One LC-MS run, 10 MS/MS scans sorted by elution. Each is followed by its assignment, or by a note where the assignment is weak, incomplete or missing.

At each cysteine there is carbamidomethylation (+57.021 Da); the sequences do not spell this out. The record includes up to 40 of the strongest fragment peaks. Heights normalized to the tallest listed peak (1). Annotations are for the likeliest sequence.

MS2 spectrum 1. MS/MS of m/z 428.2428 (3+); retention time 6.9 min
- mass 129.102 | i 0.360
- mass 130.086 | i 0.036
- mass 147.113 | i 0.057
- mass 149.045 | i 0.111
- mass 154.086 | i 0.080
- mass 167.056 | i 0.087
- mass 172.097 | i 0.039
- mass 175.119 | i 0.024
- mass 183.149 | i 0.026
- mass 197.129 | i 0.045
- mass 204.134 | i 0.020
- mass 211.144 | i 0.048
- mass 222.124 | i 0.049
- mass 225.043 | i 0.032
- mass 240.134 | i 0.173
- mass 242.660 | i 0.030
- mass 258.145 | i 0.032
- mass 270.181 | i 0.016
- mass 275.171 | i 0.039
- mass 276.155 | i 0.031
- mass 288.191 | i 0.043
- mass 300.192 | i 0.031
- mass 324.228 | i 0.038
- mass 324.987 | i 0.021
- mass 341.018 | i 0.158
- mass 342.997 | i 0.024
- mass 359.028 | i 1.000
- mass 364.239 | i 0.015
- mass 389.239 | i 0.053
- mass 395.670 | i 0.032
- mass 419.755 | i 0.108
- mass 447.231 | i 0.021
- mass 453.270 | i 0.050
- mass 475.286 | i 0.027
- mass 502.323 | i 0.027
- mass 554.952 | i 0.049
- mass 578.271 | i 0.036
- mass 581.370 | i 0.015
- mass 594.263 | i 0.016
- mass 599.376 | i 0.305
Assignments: y1 +K = 147.113; y2 +G = 204.134; y3 +A = 275.171; y5 +SI = 475.286; y1-18 = 129.102; y1-17 = 130.086; y3-17 = 258.145
Rank 1: KPSHTSAVSIAGK
Est. probability: 90%
Formula: C55H95N17O18

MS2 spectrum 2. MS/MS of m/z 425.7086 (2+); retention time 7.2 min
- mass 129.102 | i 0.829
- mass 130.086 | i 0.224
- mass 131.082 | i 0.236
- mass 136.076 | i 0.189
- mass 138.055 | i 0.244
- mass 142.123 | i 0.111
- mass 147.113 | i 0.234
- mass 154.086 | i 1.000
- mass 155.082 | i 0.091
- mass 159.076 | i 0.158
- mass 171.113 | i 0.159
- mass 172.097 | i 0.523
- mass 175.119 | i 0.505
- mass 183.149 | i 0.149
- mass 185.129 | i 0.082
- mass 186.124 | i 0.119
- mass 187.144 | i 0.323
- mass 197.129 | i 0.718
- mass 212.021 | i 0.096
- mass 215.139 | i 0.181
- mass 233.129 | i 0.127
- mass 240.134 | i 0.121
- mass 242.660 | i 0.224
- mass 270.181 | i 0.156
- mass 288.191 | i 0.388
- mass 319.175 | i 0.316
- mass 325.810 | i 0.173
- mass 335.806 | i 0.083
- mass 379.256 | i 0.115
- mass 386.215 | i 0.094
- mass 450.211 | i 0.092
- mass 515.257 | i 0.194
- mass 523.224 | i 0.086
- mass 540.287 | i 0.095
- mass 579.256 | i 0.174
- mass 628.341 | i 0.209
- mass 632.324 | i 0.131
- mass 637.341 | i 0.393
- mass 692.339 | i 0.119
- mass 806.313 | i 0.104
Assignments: y1 +R = 175.119; y3 +QM[Oxidation] = 450.211; y4 +E = 579.256; y5 +L = 692.339; b2 +SA = 159.076; y3-64 = 386.215; y4-64 = 515.257; y5-64 = 628.341; a2 = 131.082
Rank 1: SALEQM[Oxidation]R
Est. probability: 70%

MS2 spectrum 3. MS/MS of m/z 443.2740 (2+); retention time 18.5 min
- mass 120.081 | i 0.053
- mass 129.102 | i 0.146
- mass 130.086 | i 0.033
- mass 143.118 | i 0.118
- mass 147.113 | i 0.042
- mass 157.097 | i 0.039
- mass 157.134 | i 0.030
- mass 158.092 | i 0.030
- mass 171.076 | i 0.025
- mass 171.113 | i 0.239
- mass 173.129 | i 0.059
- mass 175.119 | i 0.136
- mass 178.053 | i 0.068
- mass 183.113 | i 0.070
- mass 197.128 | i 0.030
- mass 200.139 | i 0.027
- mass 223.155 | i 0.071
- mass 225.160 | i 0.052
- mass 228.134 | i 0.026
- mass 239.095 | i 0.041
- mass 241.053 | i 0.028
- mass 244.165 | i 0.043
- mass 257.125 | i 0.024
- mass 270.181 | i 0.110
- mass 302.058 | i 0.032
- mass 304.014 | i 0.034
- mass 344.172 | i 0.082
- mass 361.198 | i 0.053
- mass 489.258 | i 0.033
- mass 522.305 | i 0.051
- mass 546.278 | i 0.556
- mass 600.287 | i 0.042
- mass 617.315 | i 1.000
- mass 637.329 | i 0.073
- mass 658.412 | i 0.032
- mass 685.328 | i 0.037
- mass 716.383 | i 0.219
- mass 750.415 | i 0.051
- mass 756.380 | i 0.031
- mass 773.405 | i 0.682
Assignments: y1 +K = 147.113; y6 = 658.412; b2 +QV = 228.134; y1-18 = 129.102; y1-17 = 130.086; a2 = 200.139
Rank 1: QVVELAVK
Est. probability: 90%
Formula: C40H72N10O12

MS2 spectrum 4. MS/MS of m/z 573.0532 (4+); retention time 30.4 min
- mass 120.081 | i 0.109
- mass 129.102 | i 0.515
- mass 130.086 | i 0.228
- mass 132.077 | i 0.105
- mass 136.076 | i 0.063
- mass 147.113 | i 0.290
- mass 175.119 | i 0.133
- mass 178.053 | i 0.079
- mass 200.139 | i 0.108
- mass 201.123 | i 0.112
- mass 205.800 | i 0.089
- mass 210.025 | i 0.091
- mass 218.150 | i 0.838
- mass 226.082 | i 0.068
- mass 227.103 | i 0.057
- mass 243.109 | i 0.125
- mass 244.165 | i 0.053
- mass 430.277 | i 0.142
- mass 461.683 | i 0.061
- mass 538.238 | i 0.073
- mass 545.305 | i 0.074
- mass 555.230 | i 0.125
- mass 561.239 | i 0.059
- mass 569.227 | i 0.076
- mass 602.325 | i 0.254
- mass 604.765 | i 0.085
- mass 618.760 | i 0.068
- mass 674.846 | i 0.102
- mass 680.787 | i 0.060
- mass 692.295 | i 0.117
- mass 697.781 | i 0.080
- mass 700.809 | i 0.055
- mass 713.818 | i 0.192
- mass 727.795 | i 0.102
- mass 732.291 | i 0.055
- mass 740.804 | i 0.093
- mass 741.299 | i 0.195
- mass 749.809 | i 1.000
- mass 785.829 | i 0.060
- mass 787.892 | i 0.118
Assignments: y1 +R = 175.119; y4 +AAL = 430.277; y5 +D = 545.305; y6 +G = 602.325; b13^2 = 674.846; b15^2 +PE = 787.892
Rank 1: KTPEASAIGLHQDPELGDAALR
Est. probability: 90%
Formula: C98H161N29O34

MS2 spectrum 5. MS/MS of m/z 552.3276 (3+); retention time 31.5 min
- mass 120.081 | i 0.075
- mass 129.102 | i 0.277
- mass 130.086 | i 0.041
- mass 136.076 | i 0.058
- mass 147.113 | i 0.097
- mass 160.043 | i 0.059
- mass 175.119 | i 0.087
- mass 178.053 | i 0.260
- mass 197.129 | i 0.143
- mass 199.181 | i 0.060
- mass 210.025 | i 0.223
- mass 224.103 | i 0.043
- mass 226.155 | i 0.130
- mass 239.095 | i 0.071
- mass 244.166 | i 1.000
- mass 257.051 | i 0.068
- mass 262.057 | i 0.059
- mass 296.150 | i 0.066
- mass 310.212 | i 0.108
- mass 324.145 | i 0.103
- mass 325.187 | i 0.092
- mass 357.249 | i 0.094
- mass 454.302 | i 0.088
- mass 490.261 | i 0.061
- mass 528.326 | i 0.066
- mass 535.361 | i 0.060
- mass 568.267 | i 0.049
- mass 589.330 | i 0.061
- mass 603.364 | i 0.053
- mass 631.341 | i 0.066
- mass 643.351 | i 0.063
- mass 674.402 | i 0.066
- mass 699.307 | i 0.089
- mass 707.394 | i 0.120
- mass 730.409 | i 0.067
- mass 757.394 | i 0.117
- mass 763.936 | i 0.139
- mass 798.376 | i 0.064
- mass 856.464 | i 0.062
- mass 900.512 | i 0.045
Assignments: y1 +R = 175.119; y5 = 603.364; y6 +A = 674.402; y12^2 = 707.394; y13^2 +I = 763.936
Rank 1: KINRPMLQAALMLR
Est. probability: 90%
Formula: C72H131N23O17S2
Probable co-eluting peptide: HWPFMVVNDAGRPK/3 at m/z 551.95, with y1 = 147.113; y2 = 244.166; b2 = 324.145; y5 = 528.326; b4 = 568.267; y6 = 643.351; b5 = 699.307; y7 = 757.394; b6 = 798.376; y8 = 856.464

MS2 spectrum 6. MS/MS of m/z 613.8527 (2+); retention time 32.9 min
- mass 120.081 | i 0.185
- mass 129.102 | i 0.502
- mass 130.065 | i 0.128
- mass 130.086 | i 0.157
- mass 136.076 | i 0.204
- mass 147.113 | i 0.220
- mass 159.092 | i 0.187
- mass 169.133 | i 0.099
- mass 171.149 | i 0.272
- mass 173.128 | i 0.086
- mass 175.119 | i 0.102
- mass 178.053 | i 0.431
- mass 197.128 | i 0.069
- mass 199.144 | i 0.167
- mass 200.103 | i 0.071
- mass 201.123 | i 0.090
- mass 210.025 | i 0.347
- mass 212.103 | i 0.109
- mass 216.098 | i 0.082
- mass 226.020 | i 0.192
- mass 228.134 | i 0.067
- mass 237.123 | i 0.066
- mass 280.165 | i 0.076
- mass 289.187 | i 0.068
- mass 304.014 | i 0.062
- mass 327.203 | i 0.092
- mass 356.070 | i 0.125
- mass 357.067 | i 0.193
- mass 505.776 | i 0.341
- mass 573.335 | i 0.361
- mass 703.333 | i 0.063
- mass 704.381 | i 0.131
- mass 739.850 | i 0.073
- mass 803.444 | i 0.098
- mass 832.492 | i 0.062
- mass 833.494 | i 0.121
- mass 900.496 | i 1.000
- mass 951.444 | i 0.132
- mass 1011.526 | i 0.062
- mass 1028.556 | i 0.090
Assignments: y1 +R = 175.119; y5 = 573.335; y6 +M = 704.381; y7 +V = 803.444; y8 +P = 900.496; y9 +Q = 1028.556; b2 +VV = 199.144; b3 +Q = 327.203; y9-17 = 1011.526; y9-18^2 = 505.776; a2 = 171.149
Rank 1: VVQPVMPTSLR
Est. probability: 99%
Formula: C54H95N15O15S

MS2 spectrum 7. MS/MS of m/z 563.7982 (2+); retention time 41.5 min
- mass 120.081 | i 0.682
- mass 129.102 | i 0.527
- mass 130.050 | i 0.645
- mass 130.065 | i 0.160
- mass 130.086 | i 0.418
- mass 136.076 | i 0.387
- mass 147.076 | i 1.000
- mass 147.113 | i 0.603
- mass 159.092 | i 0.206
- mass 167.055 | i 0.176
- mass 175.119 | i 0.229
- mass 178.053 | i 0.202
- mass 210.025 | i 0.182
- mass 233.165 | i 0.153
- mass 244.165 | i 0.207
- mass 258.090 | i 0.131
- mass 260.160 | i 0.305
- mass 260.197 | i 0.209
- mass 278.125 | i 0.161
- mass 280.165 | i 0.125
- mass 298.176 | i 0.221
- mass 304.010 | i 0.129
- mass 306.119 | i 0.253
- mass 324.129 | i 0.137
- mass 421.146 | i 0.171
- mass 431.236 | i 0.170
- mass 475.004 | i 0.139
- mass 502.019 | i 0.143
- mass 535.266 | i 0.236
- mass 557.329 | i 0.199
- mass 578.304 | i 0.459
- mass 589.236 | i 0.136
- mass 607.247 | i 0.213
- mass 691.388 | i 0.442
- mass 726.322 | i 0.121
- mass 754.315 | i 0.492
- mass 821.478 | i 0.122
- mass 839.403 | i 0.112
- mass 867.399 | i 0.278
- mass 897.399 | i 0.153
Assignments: y1 +K = 147.113; y2 +L = 260.197; b6 = 754.315; b7 +I = 867.399; y1-18 = 129.102; y1-17 = 130.086; a7 = 839.403
Rank 1: KETM[Oxidation]TM[Oxidation]ILK
Est. probability: 45%

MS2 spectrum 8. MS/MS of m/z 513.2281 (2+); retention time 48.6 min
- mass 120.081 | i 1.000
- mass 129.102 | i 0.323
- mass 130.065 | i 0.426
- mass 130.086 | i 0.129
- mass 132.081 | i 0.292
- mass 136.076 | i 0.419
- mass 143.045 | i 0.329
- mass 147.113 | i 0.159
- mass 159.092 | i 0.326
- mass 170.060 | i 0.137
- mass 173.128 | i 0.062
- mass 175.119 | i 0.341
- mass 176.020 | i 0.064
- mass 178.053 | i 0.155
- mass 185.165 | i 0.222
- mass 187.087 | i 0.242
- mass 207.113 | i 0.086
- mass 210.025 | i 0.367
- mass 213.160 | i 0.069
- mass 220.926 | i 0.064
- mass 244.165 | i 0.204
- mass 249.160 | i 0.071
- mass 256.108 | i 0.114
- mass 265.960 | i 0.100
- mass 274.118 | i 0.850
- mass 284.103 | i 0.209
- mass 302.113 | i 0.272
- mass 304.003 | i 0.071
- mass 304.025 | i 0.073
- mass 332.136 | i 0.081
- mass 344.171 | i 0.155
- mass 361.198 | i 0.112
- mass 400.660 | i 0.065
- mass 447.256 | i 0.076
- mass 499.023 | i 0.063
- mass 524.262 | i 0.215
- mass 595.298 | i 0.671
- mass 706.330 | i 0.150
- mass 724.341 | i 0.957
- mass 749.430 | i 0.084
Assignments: y1 +R = 175.119; y2 +W = 361.198; y3 +Y = 524.262; y4 +A = 595.298; y5 +E = 724.341; b2 +DW = 302.113; y2-17 = 344.171; y5-18 = 706.330; b2-18 = 284.103; a2 = 274.118; imm(Y) = 136.076; imm(W) = 159.092
Rank 1: DWEAYWR
Est. probability: 99%
Formula: C49H60N12O13

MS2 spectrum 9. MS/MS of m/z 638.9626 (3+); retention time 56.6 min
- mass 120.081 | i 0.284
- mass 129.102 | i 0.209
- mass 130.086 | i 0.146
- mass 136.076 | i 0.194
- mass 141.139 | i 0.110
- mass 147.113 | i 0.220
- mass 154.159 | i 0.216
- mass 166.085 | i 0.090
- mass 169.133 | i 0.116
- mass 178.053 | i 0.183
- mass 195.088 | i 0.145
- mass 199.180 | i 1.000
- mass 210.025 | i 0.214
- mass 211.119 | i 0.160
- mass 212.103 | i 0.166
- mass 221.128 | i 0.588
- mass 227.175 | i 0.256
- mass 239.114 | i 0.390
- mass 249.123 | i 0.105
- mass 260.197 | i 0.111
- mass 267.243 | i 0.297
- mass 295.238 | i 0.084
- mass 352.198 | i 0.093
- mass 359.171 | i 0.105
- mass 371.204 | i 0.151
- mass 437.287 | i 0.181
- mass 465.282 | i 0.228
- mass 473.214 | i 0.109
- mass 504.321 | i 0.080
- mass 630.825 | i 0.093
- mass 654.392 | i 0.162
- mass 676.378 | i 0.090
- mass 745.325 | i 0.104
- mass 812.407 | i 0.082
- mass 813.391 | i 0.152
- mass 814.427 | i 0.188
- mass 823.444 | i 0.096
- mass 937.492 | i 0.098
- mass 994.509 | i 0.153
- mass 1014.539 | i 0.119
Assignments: y1 +K = 147.113; y3 +SH = 371.204; y6 +GLI = 654.392; y7 +C = 814.427; y9 +SL = 1014.539; b2 +TF = 249.123; y1-18 = 129.102; y1-17 = 130.086; b3-18 = 359.171; a2 = 221.128; imm(F) = 120.081; imm(Y) = 136.076
Rank 1: TFQMDDYSLCGLISHK
Est. probability: 90%
Formula: C83H127N21O27S2

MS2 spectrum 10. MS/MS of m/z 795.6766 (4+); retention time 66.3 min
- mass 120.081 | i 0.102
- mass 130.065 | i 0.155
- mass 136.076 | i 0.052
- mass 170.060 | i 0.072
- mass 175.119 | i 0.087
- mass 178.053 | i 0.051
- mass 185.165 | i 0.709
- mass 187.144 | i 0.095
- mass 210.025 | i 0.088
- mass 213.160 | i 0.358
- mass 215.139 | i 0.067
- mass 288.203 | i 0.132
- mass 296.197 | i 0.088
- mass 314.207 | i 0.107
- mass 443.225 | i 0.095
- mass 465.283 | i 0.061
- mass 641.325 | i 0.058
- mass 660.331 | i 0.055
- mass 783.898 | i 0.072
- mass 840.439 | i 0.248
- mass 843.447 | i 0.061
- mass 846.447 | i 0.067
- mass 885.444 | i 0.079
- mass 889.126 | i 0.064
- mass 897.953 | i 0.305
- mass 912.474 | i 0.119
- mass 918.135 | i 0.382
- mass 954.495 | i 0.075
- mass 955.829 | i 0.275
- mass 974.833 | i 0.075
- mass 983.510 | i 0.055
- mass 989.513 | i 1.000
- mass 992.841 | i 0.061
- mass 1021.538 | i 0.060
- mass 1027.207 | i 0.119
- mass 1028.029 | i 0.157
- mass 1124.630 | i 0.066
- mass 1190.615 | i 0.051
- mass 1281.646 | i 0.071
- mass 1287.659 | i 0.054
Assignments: nothing assigned
Rank 1: unknown

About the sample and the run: The sample was taken from Homo sapiens. Experimental condition: material: oocyte (single cell); time: germinal vesicle stage; treatment: none (immature). The digest was prepared with trypsin. MS/MS on Q Exactive HF, fragmentation by HCD.